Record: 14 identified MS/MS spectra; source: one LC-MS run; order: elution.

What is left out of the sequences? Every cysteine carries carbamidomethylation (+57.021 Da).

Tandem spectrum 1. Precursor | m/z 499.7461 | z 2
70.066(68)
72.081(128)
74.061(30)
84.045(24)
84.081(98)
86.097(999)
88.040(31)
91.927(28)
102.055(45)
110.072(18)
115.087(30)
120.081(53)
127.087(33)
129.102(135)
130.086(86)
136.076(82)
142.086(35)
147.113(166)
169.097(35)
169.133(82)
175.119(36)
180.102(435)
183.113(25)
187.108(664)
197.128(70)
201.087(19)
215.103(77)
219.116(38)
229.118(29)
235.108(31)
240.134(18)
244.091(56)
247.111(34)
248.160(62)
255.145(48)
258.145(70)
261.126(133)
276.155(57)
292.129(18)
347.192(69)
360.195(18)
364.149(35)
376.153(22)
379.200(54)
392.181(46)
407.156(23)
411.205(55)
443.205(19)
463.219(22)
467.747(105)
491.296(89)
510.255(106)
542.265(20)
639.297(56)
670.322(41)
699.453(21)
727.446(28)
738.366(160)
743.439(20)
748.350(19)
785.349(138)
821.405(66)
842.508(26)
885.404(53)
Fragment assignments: 147.113 y1; 276.155 y2; 347.192 y3; 510.255 y4; 639.297 y5; 738.366 y6; 885.404 y7; 443.205 y7^2; 261.126 b2; 360.195 b3; 129.102 y1-H2O; 130.086 y1-NH3; 258.145 y2-H2O; 821.405 y7-CH4SO; 411.205 y7-CH4SO^2; 197.128 b2-CH4SO; 467.747 p-CH4SO^2; 201.087 internal AE; 219.116 internal M(ox)V-CO; 229.118 internal VE; 235.108 internal YA; 247.111 internal M(ox)V; 364.149 internal EYA; 376.153 internal M(ox)VE; 392.181 internal VEY; 463.219 internal VEYA; 72.081 V immonium; 84.045 E-H2O immonium; 84.081 K-NH3 immonium; 86.097 L/I immonium; 102.055 E immonium; 136.076 Y immonium
Suggested sequence: IM(ox)VEYAEK - 99%

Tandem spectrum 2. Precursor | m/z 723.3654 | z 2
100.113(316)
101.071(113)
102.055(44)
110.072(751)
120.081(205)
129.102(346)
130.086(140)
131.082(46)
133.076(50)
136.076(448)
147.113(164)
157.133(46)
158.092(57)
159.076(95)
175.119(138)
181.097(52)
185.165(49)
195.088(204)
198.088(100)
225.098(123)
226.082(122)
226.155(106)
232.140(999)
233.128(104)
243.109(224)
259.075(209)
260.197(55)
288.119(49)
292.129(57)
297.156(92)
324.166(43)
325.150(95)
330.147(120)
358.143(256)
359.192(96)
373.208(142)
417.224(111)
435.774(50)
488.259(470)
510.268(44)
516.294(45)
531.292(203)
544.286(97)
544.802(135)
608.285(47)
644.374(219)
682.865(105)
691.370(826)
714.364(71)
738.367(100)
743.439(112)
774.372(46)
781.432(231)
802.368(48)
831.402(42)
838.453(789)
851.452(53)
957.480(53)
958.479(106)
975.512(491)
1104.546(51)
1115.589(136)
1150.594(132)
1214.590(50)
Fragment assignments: 175.119 y1; 232.140 y2; 531.292 y5; 644.374 y6; 781.432 y7; 838.453 y8; 975.512 y9; 488.259 y9^2; 544.802 y10^2; 259.075 b2; 358.143 b3; 608.285 b5; 802.368 b7; 1214.590 b11; 158.092 y1-NH3; 958.479 y9-NH3; 544.286 b5-CH4SO; 738.367 b7-CH4SO; 851.452 b8-CH4SO; 1150.594 b11-CH4SO; 330.147 a3; 774.372 a7; 691.370 p-CH4SO^2; 714.364 p-H2O^2; 195.088 internal HG; 101.071 Q immonium; 110.072 H immonium
Suggested sequence: (pyro)-QM(ox)VIHGHIALDGR - 90%
Probably co-isolated: QNVFATQFHPEK (2+), giving 147.113 y1; 243.109 b2; 373.208 y3; 510.268 y4; 957.480 y8; 1104.546 y9

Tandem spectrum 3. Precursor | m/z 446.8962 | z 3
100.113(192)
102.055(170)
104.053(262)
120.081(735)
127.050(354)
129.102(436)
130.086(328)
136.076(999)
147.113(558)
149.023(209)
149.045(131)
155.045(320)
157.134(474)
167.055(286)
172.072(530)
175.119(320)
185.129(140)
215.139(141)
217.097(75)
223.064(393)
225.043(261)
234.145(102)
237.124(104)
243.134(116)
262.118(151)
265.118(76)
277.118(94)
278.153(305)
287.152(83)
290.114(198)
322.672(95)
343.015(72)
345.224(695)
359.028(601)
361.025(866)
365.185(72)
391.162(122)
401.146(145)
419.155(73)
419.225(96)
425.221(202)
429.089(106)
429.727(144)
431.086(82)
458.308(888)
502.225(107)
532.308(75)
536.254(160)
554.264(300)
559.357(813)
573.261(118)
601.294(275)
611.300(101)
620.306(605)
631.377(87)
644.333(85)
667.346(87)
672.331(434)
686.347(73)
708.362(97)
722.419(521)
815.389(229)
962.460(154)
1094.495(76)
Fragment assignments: 147.113 y1; 278.153 y2; 425.221 y3; 554.264 y4; 667.346 y5; 620.306 y10^2; 601.294 b5; 672.331 b6; 129.102 y1-H2O; 130.086 y1-NH3; 536.254 y4-H2O; 611.300 y10-H2O^2; 644.333 a6; 502.225 internal SREE; 102.055 E immonium; 104.053 M immonium; 120.081 F immonium
Suggested sequence: VSREEAIEFMK - 99%

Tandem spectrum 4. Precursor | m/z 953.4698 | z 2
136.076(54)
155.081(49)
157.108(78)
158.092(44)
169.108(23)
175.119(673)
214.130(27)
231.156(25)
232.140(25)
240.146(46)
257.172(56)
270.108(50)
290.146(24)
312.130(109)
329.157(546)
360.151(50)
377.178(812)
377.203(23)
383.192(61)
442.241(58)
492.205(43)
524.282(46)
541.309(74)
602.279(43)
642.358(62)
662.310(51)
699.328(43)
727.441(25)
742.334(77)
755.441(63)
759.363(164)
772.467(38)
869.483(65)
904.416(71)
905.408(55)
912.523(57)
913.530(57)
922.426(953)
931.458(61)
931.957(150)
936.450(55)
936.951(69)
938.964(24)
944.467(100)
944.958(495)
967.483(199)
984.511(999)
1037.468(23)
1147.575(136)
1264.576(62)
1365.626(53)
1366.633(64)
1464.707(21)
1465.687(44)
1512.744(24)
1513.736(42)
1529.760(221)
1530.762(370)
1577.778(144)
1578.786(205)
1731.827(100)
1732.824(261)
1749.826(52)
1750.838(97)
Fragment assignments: 175.119 y1; 290.146 y2; 377.178 y3; 492.205 y4; 662.310 y6; 759.363 y7; 922.426 y8; 1264.576 y11; 1365.626 y12; 1464.707 y13; 1577.778 y14; 1749.826 y16; 214.130 b2; 329.157 b3; 442.241 b4; 541.309 b5; 642.358 b6; 755.441 b7; 869.483 b8; 984.511 b9; 1147.575 b10; 1529.760 b14; 1731.827 b16; 157.108 y1-H2O; 158.092 y1-NH3; 360.151 y3-NH3; 742.334 y7-NH3; 904.416 y8-H2O; 905.408 y8-NH3; 312.130 b3-NH3; 524.282 b5-NH3; 967.483 b9-NH3; 1512.744 b14-NH3; 727.441 a7; 944.467 p-H2O^2; 944.958 p-NH3^2; 155.081 internal PG; 383.192 internal PGLD; 136.076 Y immonium; 1366.633 y12 iso1; 1513.736 b14-NH3 iso1; 1530.762 b14 iso1; 1578.786 y14 iso1; 1750.838 y16 iso1
Suggested sequence: RGDIVTINDYPGLDSDR - 99%

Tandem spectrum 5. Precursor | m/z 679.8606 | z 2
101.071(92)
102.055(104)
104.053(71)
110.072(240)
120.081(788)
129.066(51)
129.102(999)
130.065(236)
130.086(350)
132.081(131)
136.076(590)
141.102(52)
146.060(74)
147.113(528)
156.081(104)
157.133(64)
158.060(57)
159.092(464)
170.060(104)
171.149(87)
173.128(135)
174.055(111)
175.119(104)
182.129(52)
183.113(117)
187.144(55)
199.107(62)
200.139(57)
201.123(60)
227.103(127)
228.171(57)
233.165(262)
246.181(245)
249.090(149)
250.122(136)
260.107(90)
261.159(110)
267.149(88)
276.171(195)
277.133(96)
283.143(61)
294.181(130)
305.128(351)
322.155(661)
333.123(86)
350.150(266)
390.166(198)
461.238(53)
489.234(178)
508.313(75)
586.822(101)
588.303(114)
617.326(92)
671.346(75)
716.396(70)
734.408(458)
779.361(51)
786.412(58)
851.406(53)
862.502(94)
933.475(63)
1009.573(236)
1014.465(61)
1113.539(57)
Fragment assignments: 147.113 y1; 246.181 y2; 508.313 y4; 734.408 y6; 862.502 y7; 1009.573 y8; 586.822 y9^2; 350.150 b2; 851.406 b6; 1014.465 b7; 1113.539 b8; 129.102 y1-H2O; 130.086 y1-NH3; 228.171 y2-H2O; 716.396 y6-H2O; 322.155 a2; 671.346 p-NH3^2; 199.107 internal PE-CO; 227.103 internal PE; 276.171 internal FK; 390.166 internal PEY; 489.234 internal PEYV; 588.303 internal PEYVV; 102.055 E immonium; 120.081 F immonium; 136.076 Y immonium; 159.092 W immonium
Suggested sequence: WYFKPEYVVK - 99%

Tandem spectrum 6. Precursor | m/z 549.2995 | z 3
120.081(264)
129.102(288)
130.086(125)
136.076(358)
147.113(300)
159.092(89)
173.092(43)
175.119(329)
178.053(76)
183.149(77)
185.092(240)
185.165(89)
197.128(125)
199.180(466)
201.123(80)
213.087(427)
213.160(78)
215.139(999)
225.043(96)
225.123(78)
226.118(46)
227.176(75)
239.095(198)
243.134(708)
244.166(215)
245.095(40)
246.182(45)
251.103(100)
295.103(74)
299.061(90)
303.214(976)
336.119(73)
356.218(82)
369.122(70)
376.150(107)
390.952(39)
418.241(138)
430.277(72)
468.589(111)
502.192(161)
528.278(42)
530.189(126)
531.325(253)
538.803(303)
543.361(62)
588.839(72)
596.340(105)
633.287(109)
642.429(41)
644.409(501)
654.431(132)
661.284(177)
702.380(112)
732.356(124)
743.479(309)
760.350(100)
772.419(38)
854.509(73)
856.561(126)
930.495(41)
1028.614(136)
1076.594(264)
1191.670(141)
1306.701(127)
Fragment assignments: 175.119 y1; 303.214 y2; 418.241 y3; 531.325 y4; 644.409 y5; 743.479 y6; 856.561 y7; 1028.614 y9; 1191.670 y10; 596.340 y10^2; 1306.701 y11; 702.380 y12^2; 468.589 y12^3; 243.134 b2; 225.123 b2-H2O; 215.139 a2; 185.092 internal PD-CO; 185.165 internal IV-CO; 199.180 internal II-CO; 213.087 internal PD; 213.160 internal IV; 227.176 internal II; 336.119 internal DYG; 376.150 internal PDY; 661.284 internal PDYGDI; 136.076 Y immonium
Suggested sequence: LEPDYGDIVIIDKR - 99%

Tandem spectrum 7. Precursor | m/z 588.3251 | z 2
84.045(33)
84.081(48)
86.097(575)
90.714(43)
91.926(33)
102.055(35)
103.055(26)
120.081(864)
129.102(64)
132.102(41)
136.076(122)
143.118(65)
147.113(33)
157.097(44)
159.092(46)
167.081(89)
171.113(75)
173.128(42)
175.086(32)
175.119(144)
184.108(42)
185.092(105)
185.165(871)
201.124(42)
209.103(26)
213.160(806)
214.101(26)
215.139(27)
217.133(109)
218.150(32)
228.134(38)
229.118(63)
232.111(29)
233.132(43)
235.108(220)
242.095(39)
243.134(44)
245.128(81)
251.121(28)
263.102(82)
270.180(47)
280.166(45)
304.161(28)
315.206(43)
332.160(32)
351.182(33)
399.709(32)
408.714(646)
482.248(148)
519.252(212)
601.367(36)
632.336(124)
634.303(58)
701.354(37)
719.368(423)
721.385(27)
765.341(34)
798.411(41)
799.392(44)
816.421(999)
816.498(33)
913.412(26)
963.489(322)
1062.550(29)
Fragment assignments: 175.119 y1; 304.161 y2; 519.252 y4; 632.336 y5; 719.368 y6; 816.421 y7; 408.714 y7^2; 963.489 y8; 482.248 y8^2; 1062.550 y9; 213.160 b2; 701.354 y6-H2O; 351.182 y6-H2O^2; 798.411 y7-H2O; 799.392 y7-NH3; 399.709 y7-H2O^2; 185.165 a2; 157.097 internal PS-CO; 167.081 internal PS-H2O; 173.128 internal SL-CO; 185.092 internal PS; 201.124 internal SL; 217.133 internal FP-CO; 245.128 internal FP; 332.160 internal FPS; 84.045 E-H2O immonium; 86.097 L/I immonium; 102.055 E immonium; 120.081 F immonium
Suggested sequence: LVFPSLSQER - 99%

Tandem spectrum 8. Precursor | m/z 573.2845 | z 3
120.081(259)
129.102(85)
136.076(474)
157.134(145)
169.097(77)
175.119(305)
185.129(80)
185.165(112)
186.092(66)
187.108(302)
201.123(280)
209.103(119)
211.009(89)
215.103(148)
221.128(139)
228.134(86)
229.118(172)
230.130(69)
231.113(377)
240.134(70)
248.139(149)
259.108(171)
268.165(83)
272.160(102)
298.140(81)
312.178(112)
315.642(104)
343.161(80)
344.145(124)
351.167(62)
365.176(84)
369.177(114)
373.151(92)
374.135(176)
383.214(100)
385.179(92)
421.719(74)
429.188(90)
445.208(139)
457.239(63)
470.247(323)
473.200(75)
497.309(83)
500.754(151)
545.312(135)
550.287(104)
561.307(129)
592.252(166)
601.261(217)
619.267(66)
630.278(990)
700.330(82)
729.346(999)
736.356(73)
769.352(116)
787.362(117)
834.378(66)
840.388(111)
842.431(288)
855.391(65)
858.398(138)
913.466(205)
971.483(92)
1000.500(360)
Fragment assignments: 175.119 y1; 312.178 y2; 383.214 y3; 470.247 y4; 630.278 y5; 315.642 y5^2; 729.346 y6; 365.176 y6^2; 842.431 y7; 421.719 y7^2; 913.466 y8; 457.239 y8^2; 1000.500 y9; 500.754 y9^2; 550.287 y10^2; 619.267 b5; 259.108 b2-NH3; 373.151 b3-H2O; 374.135 b3-NH3; 473.200 b4-NH3; 601.261 b5-H2O; 700.330 b6-H2O; 787.362 b7-H2O; 858.398 b8-H2O; 971.483 b9-H2O; 248.139 a2; 157.134 internal AI-CO; 169.097 internal VS-H2O; 185.129 internal AI; 187.108 internal VS; 201.123 internal VE-CO; 209.103 internal AH; 215.103 internal DV; 229.118 internal VE; 272.160 internal SAI; 344.145 internal DVE; 120.081 F immonium
Suggested sequence: QFDVEVSAIVCSAHR - 99%

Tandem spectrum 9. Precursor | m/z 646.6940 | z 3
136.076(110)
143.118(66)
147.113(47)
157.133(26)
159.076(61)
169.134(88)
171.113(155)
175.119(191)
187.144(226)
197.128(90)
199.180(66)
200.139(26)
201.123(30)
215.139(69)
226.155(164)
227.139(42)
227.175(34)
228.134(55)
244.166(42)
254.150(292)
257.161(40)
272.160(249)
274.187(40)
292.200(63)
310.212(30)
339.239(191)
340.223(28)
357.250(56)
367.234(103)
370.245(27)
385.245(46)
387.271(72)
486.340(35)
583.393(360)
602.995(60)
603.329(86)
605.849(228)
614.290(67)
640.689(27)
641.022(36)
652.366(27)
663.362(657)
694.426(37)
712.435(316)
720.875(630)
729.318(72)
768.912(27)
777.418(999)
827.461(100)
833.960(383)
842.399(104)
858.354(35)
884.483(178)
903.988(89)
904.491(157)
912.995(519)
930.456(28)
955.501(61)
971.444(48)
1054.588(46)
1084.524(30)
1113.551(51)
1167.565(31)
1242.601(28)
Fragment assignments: 175.119 y1; 274.187 y2; 387.271 y3; 486.340 y4; 583.393 y5; 292.200 y5^2; 712.435 y6; 827.461 y7; 1054.588 y9; 605.849 y10^2; 663.362 y11^2; 720.875 y12^2; 777.418 y13^2; 833.960 y14^2; 912.995 y16^2; 171.113 b2; 272.160 b3; 385.245 b4; 884.483 b8; 257.161 y2-NH3; 370.245 y3-NH3; 694.426 y6-H2O; 768.912 y13-NH3^2; 903.988 y16-H2O^2; 254.150 b3-H2O; 367.234 b4-H2O; 143.118 a2; 244.166 a3; 357.250 a4; 640.689 p-H2O^3; 641.022 p-NH3^3; 159.076 internal GT; 169.134 internal PV-CO; 187.144 internal TL-CO; 197.128 internal PV; 199.180 internal LL-CO; 200.139 internal VQ-CO; 215.139 internal TL; 227.175 internal LL; 228.134 internal VQ; 310.212 internal PVI; 904.491 y16-H2O^2 iso1
Suggested sequence: LGTLLDDRVQDEPVIVR - 99%

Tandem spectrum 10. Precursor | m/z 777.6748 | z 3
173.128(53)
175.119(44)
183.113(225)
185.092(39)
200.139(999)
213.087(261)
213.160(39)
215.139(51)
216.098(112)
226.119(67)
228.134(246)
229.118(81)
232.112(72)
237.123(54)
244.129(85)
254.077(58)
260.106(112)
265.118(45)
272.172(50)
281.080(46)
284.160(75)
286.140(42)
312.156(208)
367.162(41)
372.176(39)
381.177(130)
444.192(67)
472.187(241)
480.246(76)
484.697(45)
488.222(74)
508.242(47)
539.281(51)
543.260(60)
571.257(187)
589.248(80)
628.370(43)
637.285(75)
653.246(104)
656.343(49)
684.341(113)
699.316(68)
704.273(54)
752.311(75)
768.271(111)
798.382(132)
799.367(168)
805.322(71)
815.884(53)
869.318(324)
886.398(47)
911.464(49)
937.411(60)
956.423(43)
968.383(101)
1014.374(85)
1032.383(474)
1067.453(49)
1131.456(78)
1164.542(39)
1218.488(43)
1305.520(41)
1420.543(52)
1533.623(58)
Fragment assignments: 281.080 y2; 653.246 y5; 768.271 y6; 869.318 y7; 1032.383 y8; 1131.456 y9; 1218.488 y10; 1305.520 y11; 1420.543 y12; 1533.623 y13; 228.134 b2; 539.281 b5; 699.316 b6; 798.382 b7; 911.464 b8; 589.248 y5-CH4SO; 704.273 y6-CH4SO; 805.322 y7-CH4SO; 968.383 y8-CH4SO; 1014.374 y8-H2O; 1067.453 y9-CH4SO; 937.411 y16-H2O^2; 200.139 a2; 185.092 internal PD-CO; 213.087 internal PD; 213.160 internal VL; 229.118 internal LD; 232.112 internal VC-CO; 237.123 internal YT-CO; 244.129 internal DK; 260.106 internal VC; 265.118 internal YT; 312.156 internal PDV; 472.187 internal PDVC; 508.242 internal YTDK; 571.257 internal PDVCV; 684.341 internal PDVCVL
Suggested sequence: NLPDVCVLDSSVYTDKEDM(ox)D - 99%

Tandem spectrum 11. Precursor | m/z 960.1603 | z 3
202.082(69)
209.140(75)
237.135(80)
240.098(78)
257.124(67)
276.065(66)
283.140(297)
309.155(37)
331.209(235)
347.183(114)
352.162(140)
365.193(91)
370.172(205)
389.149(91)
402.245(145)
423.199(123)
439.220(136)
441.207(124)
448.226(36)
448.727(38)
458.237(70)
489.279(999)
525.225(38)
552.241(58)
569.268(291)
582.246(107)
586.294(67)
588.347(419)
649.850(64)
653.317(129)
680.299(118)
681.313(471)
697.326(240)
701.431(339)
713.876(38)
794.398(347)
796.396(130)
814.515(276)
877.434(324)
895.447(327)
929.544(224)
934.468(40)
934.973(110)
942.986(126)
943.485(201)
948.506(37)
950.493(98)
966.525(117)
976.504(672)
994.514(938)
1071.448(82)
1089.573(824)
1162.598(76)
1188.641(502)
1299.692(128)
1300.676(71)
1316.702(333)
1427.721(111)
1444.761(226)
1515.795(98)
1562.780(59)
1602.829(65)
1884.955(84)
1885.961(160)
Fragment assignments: 331.209 y3; 402.245 y4; 489.279 y5; 588.347 y6; 701.431 y7; 814.515 y8; 929.544 y9; 1089.573 y10; 1188.641 y11; 1316.702 y12; 1444.761 y13; 1515.795 y14; 1602.829 y15; 1884.955 y18; 942.986 y18^2; 237.135 b2; 365.193 b3; 525.225 b4; 582.246 b5; 681.313 b6; 794.398 b7; 895.447 b8; 448.226 b8^2; 994.514 b9; 1162.598 b11; 1562.780 b15; 649.850 y12-H2O^2; 1427.721 y13-NH3; 713.876 y13-H2O^2; 934.468 y18-NH3^2; 347.183 b3-H2O; 877.434 b8-H2O; 439.220 b8-H2O^2; 976.504 b9-H2O; 209.140 a2; 653.317 a6; 966.525 a9; 202.082 internal NS; 257.124 internal QQ; 276.065 internal CD; 283.140 internal PAN; 370.172 internal PANS; 389.149 internal CDL; 441.207 internal PANSA; 569.268 internal PANSAQ; 448.727 b8^2 iso1; 943.485 y18^2 iso1; 1885.961 y18 iso1
Suggested sequence: HVQCGVITVPANSAQQVCDLLVSAGVR - 99%

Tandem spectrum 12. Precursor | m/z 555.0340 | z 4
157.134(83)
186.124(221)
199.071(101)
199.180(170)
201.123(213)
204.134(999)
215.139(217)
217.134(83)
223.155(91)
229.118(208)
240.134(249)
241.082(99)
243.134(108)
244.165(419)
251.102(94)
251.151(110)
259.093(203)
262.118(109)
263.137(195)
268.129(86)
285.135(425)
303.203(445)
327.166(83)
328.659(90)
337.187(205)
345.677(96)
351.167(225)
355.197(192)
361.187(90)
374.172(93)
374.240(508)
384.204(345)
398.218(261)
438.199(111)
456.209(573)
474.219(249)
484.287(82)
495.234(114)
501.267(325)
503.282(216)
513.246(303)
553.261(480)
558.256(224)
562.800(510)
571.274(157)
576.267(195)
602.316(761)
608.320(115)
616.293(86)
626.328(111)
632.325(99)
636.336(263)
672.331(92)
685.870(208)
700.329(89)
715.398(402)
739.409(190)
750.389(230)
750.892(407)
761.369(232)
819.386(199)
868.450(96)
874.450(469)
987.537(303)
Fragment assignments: 204.134 y2; 303.203 y3; 374.240 y4; 503.282 y5; 632.325 y6; 761.369 y7; 874.450 y8; 987.537 y9; 562.800 y10^2; 636.336 y11^2; 685.870 y12^2; 750.389 y13^2; 474.219 b4; 571.274 b5; 672.331 b11^2; 186.124 y2-H2O; 240.134 b2-H2O; 456.209 b4-H2O; 553.261 b5-H2O; 700.329 b6-H2O; 201.123 internal EV-CO; 215.139 internal IE-CO; 223.155 internal HI-CO; 229.118 internal EV; 241.082 internal EE-H2O; 243.134 internal IE; 251.151 internal HI; 259.093 internal EE; 285.135 internal FH; 374.172 internal PFE; 384.204 internal VFH; 398.218 internal FHI; 513.246 internal EVFH; 750.892 y13^2 iso1
Suggested sequence: EKESPFEVFHIIEEEAVGK - 99%

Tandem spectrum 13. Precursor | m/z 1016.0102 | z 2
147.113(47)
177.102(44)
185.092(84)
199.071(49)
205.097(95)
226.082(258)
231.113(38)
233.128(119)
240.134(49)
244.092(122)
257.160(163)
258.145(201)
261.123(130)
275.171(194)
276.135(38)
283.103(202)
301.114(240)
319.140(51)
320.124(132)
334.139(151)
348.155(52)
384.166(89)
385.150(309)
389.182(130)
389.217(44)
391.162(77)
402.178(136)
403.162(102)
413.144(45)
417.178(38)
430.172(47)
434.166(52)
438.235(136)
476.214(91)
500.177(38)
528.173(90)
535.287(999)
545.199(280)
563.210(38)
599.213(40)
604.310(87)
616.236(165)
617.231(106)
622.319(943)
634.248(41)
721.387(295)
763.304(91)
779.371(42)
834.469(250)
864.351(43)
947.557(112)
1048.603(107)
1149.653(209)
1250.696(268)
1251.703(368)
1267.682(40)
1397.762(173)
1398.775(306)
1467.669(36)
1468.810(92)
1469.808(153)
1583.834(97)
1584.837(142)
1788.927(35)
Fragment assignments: 147.113 y1; 275.171 y2; 438.235 y3; 535.287 y4; 622.319 y5; 721.387 y6; 834.469 y7; 947.557 y8; 1048.603 y9; 1149.653 y10; 1250.696 y11; 1397.762 y12; 1468.810 y13; 1583.834 y14; 244.092 b2; 301.114 b3; 563.210 b5; 634.248 b6; 257.160 y2-H2O; 258.145 y2-NH3; 604.310 y5-H2O; 226.082 b2-H2O; 283.103 b3-H2O; 430.172 b4-H2O; 545.199 b5-H2O; 616.236 b6-H2O; 763.304 b7-H2O; 864.351 b8-H2O; 177.102 internal GF-CO; 185.092 internal SP; 205.097 internal GF; 233.128 internal PY-CO; 261.123 internal PY; 319.140 internal NGF; 320.124 internal GFD; 334.139 internal FDA; 348.155 internal SPY; 389.182 internal PYQ; 391.162 internal GFDA; 434.166 internal NGFD; 476.214 internal SPYQ; 1251.703 y11 iso1; 1469.808 y13 iso1; 1584.837 y14 iso1
Suggested sequence: ENGFDAFTTTLLVSPYQK - 99%

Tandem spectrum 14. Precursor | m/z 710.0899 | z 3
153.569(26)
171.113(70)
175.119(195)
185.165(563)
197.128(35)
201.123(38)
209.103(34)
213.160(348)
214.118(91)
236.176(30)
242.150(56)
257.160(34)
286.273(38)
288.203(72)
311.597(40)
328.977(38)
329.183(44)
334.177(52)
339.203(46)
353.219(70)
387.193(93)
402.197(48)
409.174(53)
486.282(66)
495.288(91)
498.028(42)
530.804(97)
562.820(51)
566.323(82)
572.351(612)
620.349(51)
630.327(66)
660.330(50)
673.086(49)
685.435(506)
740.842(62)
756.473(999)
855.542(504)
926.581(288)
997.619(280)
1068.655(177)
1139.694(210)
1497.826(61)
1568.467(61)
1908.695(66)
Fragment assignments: 175.119 y1; 288.203 y2; 572.351 y5; 685.435 y6; 756.473 y7; 855.542 y8; 926.581 y9; 997.619 y10; 1068.655 y11; 1139.694 y12; 213.160 b2; 353.219 b4-H2O; 495.288 b6-H2O; 185.165 a2; 171.113 internal VA; 201.123 internal LS; 214.118 internal AAA; 242.150 internal VAA; 334.177 internal YVA
Suggested sequence: VLSAAALTYVAAAAVAIGNLLR - 99%

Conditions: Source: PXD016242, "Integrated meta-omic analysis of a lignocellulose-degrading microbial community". The sample: organism: SEM1b microbial consortium (Ruminiclostridium thermocellum, Coprothermobacter proteolyticus, Methanothermobacter thermautotrophicus and others); material: cells from culture; medium: spruce cellulose medium; time: 13 h. Peptides were produced with trypsin as the protease. Acquisition: HCD on Q Exactive.